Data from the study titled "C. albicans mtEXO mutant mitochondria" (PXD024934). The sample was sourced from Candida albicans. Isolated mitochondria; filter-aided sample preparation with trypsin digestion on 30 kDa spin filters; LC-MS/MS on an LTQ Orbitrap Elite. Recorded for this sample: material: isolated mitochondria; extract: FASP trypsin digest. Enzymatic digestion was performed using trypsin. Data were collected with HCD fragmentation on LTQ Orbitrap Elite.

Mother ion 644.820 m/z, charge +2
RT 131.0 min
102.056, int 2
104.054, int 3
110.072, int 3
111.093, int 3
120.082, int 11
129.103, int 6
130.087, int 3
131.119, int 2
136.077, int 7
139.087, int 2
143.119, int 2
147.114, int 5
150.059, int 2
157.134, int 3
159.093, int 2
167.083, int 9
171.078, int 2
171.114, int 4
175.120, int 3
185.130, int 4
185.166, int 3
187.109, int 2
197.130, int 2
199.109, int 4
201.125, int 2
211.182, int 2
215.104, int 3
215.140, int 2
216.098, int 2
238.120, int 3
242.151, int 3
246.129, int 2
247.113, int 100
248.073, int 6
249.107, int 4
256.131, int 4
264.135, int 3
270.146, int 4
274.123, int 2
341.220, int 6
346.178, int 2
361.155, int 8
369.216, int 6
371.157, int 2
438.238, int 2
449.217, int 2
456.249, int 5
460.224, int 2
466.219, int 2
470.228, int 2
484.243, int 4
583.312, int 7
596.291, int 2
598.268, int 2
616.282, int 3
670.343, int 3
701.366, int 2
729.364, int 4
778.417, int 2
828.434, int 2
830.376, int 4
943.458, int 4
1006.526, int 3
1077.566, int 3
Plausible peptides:
1. VDPTGLSC[Carbamidomethyl]IVPM 99%
Modifications: carbamidomethylation on C8
Elemental formula: C55H93N13O18S2
Matched intensity: 60%
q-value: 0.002
Organism: Candida albicans
Measured neutral mass: 1287.625 Da
Order not shown by the fragments: V1-D2, P3-G5
Interpreted peaks:
102.056, int 2 ?
104.054, int 3 immonium M
110.072, int 3 ?
111.093, int 3 ?
120.082, int 11 ?
129.103, int 6 ?
130.087, int 3 ?
131.119, int 2 ?
136.077, int 7 ?
139.087, int 2 ?
143.119, int 2 GL-CO internal
147.114, int 5 ?
150.059, int 2 y1
157.134, int 3 ?
159.093, int 2 ?
167.083, int 9 ?
171.078, int 2 ?
171.114, int 4 GL internal
175.120, int 3 ?
185.130, int 4 ?
185.166, int 3 ?
187.109, int 2 a2
197.130, int 2 VP internal
199.109, int 4 PT internal
201.125, int 2 LS internal
211.182, int 2 ?
215.104, int 3 b2
215.140, int 2 ?
216.098, int 2 ?
238.120, int 3 PTG-H2O internal
242.151, int 3 ?
246.129, int 2 C[Carbamidomethyl]I-CO internal
247.113, int 100 y2
248.073, int 6 SC[Carbamidomethyl] internal
249.107, int 4 ?
256.131, int 4 PTG internal
264.135, int 3 ?
270.146, int 4 ?
274.123, int 2 C[Carbamidomethyl]I internal
341.220, int 6 ?
346.178, int 2 y3
361.155, int 8 LSC[Carbamidomethyl] internal
369.216, int 6 PTGL internal
371.157, int 2 DPTG internal
438.238, int 2 ?
449.217, int 2 ?
456.249, int 5 PTGLS internal
460.224, int 2 SC[Carbamidomethyl]IV internal
466.219, int 2 ?
470.228, int 2 b5
484.243, int 4 ?
583.312, int 7 b6
596.291, int 2 ?
598.268, int 2 ?
616.282, int 3 PTGLSC[Carbamidomethyl] internal
670.343, int 3 b7
701.366, int 2 ?
729.364, int 4 ?
778.417, int 2 ?
828.434, int 2 ?
830.376, int 4 b8
943.458, int 4 b9
1006.526, int 3 ?
1077.566, int 3 ?